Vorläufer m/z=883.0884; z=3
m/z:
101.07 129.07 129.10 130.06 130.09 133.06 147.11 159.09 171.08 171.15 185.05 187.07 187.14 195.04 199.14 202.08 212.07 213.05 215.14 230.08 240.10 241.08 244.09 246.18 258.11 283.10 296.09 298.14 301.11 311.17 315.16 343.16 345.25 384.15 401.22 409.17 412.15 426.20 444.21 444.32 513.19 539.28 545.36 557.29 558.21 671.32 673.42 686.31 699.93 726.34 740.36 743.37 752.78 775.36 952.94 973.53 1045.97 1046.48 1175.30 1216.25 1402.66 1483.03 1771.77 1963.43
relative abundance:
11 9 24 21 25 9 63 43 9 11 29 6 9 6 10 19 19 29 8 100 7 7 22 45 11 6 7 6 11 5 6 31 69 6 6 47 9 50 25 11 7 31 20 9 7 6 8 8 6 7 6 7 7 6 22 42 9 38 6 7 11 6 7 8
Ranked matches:
1. DNLTLWTSDAGAGDQEGNEQTVVVK: 99%
Modified residues: none; Elemental formula: C111H175N31O44; Monoisotopic mass: 2646.2409 Da; Intensity explained: 78%; Cleavages seen: 14 of 24; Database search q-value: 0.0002; Neutral mass: 2646.243 Da
Peaks accounted for: 147.11 y1, 246.18 y2, 345.25 y3, 444.32 y4, 545.36 y5, 673.42 y6, 973.53 y9, 1402.66 y13, 952.94 y19++, 1045.97 y20++, 230.08 b2, 343.16 b3, 444.21 b4, 557.29 b5, 743.37 b6, 1046.48 b9, 129.10 y1-H2O, 130.09 y1-NH3, 212.07 b2-H2O, 213.05 b2-NH3, 426.20 b4-H2O, 539.28 b5-H2O, 726.34 b6-NH3, 202.08 a2, 315.16 a3, 129.07 int(AG), 171.15 int(VV-CO), 187.07 int(DA), 187.14 int(LT-CO), 199.14 int(VV), 215.14 int(LT), 240.10 int(QE-H2O), 244.09 int(DQ), 258.11 int(QE), 301.11 int(GDQ), 401.22 int(TLW), 101.07 immonium Q, 159.09 immonium W

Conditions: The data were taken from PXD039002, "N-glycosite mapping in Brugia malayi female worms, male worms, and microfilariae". The sample under study is from Brugia malayi. Conditions of this sample: material: whole worms; time: adult female; treatment: PNGase F deglycosylation in 18O water; extract: total tryptic peptides (no enrichment). The enzyme used for digestion was trypsin. Fragmentation was carried out by HCD, with Q Exactive as the instrument.